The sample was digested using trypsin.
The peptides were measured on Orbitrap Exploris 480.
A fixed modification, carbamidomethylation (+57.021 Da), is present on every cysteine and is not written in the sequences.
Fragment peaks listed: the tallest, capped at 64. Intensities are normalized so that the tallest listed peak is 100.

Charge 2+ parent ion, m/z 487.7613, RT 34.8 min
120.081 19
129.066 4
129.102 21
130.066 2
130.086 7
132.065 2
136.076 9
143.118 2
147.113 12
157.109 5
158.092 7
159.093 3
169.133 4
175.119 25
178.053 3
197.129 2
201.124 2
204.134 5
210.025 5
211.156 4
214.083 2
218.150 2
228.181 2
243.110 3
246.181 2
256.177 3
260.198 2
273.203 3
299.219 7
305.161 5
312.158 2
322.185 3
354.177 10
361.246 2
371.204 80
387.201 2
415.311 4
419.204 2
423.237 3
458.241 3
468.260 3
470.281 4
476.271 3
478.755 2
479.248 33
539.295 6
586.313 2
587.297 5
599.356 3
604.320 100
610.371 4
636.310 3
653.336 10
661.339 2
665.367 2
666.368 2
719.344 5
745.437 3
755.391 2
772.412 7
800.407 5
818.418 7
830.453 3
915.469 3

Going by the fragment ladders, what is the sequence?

The neutral mass is 973.508 Da for the 2+ precursor at m/z 487.7613.

y series | from C-terminus | start H2O + H+ (19.018):
y1 175.119: +156.101 = R
y2 322.185: +147.066 = F
y? 604.320: +282.135 = a stretch of undetermined residues
y? 719.344: +115.024 = D
y? 818.418: +99.074 = V
Delta (MH+ - last y): 156.10 = R

b ladder, read from the N-terminal end, beginning with a proton (1.007):
b2 256.177: +255.170 = perhaps R + V (order unknown)
b3 371.204: +115.027 = D
b4 468.260: +97.056 = P
b5 539.295: +71.035 = A
b6 653.336: +114.041 = N
b7 800.407: +147.071 = F
From the final b ion to the full peptide (MH+, water subtracted): 156.10 = R

Match: RVDPANFR, calculated mass 973.509 Da.

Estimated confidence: 99%
Peak identities: [(120.08, "Imm-F"), (157.11, "y1-H2O+"), (158.09, "y1-NH3+"), (175.12, "y1+"), (228.18, "a2+"), (256.18, "b2+"), (305.16, "y2-NH3+"), (312.16, "int. VDP"), (322.19, "y2+"), (354.18, "b3-NH3+"), (371.20, "b3+"), (419.20, "y3-NH3+"), (468.26, "b4+"), (478.76, "prec-H2O++"), (479.25, "prec-NH3++"), (539.30, "b5+"), (587.30, "y5-NH3+"), (604.32, "y5+"), (636.31, "b6-NH3+"), (653.34, "b6+"), (719.34, "y6+"), (772.41, "a7+"), (800.41, "b7+"), (818.42, "y7+")]